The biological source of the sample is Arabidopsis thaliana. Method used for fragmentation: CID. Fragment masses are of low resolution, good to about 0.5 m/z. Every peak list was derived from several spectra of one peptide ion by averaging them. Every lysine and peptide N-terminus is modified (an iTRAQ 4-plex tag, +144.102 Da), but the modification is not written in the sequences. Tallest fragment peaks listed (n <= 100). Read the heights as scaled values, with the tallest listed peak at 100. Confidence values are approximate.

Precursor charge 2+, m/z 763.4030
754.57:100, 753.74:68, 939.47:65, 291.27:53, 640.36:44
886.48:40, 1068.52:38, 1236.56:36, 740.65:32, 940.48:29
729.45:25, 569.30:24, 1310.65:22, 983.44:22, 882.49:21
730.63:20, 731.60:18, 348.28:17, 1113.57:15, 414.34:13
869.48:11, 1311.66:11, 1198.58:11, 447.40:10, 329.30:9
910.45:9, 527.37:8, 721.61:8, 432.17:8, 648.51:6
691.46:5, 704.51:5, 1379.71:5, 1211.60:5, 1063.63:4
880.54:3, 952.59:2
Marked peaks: 291.27: y1 +K; 640.36: y4 +AYD; 882.49: y6 +IE; 939.47: y7 +G; 1068.52: y8 +E; 1310.65: y10 +LE; 329.30: b2 +AL; 886.48: b7; 869.48: b7-17; 729.45: a6; 569.30: y3 or b4-18; 754.57: precursor-18^2; 940.48: y7 iso1; 1311.66: y10 iso1
Ranked matches:
#1 ALEEGIEAYDK, 0.99
Modifications: only the fixed ones | Elemental formula: C62[13C]6H108N14[15N]2O23 | Intensity explained: 60% | Backbone bonds with an ion: 7 of 10